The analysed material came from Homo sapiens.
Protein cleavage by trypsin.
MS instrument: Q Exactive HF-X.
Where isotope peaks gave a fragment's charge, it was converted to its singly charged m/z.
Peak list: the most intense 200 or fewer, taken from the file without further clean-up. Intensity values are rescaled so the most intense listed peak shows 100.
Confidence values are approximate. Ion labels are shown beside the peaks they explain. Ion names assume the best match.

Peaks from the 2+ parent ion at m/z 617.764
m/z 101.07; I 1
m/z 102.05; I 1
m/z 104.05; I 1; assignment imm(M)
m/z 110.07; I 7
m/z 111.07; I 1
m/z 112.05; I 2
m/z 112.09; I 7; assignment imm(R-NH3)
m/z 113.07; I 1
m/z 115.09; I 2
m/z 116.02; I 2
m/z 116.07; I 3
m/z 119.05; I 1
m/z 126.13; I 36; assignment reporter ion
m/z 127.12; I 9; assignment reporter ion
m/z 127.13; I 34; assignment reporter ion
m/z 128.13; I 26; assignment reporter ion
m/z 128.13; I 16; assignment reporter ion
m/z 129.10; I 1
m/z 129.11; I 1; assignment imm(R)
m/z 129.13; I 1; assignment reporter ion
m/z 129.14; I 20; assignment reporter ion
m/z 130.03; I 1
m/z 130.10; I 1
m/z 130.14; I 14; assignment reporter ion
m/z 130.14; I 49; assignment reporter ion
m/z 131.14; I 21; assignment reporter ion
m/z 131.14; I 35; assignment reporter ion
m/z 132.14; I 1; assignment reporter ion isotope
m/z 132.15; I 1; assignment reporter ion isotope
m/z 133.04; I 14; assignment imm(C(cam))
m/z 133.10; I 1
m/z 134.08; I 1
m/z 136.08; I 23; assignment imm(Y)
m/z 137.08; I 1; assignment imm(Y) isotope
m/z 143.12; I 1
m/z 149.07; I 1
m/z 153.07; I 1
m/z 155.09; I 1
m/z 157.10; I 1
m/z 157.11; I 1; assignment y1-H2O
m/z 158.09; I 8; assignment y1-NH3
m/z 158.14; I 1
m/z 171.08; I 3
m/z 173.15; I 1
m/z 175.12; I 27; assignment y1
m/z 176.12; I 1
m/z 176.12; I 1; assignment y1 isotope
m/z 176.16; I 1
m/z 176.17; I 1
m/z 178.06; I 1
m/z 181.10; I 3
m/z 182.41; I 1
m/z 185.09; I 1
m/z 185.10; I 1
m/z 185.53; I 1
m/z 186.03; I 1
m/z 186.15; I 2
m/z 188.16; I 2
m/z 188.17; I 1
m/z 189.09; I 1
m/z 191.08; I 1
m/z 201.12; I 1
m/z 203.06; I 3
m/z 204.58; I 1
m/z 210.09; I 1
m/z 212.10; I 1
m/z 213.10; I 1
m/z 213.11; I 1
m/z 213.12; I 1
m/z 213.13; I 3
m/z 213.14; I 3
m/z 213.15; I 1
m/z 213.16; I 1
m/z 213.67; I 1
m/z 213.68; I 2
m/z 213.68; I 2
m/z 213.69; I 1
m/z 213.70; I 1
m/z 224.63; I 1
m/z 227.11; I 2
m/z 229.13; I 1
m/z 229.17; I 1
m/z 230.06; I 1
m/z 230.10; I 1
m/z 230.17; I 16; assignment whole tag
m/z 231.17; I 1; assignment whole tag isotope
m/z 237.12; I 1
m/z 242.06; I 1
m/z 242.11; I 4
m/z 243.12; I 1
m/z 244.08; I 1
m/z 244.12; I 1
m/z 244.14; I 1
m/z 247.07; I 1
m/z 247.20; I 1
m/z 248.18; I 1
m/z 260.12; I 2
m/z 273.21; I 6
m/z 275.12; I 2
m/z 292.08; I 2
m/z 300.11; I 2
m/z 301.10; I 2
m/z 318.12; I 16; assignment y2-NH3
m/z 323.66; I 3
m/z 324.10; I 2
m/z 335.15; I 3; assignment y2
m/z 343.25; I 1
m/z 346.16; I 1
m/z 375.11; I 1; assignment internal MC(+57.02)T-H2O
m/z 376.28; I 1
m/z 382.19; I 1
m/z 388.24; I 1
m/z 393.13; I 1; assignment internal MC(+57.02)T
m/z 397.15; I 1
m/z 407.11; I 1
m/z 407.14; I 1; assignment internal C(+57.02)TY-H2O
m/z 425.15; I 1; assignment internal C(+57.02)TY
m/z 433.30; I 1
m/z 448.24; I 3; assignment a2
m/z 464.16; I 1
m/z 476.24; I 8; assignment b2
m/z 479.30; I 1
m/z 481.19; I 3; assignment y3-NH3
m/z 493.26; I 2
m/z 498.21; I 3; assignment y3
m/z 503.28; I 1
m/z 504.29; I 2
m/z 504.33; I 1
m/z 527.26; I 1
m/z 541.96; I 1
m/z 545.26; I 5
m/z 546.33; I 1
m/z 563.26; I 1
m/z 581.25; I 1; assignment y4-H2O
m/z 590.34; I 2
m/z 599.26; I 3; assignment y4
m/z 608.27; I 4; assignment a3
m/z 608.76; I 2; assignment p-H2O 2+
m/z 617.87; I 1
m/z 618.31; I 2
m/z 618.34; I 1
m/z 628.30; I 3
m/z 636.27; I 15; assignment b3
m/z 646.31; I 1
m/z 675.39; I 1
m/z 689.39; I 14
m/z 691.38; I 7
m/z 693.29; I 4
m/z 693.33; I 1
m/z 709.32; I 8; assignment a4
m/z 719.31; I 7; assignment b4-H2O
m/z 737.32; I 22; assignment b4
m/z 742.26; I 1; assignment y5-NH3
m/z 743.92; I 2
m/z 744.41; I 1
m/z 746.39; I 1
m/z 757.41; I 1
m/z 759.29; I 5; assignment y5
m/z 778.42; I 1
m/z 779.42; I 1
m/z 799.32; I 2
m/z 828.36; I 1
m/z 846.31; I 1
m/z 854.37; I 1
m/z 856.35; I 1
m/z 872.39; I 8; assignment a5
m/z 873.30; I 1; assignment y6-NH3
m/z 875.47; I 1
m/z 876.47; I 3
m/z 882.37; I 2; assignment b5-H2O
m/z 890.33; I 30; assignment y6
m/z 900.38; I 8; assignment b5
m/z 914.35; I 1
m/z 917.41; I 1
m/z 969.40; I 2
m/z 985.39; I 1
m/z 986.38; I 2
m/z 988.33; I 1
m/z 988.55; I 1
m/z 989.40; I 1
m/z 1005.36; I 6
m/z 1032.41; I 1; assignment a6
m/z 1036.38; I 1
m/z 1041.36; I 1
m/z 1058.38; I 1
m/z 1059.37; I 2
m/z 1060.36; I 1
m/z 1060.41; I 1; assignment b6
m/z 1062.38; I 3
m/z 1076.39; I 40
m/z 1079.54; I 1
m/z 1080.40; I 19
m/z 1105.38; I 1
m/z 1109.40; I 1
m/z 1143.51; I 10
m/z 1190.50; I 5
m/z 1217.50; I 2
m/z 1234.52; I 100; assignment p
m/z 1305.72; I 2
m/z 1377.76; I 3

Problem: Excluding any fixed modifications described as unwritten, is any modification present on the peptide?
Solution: Yes, modified as follows: a TMT 6/10/11-plex tag on the N-terminus, carbamidomethylation on C3 and carbamidomethylation on C6.

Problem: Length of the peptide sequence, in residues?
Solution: Residue count: 7.

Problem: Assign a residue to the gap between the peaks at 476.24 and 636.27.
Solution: Between the peaks lies a gap of 160.03, matching cysteine (C) with carbamidomethylation, for which the residue mass is 160.03.

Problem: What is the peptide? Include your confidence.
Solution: (+229.16)-DMC(+57.02)TYC(+57.02)R - confident

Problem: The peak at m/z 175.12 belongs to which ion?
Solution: Ion y1 is the peak at m/z 175.12: the last residue (R), charge 1+.

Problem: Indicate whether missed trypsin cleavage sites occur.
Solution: No site was missed.

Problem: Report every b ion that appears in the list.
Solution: b2, b3, b4, b5 and b6.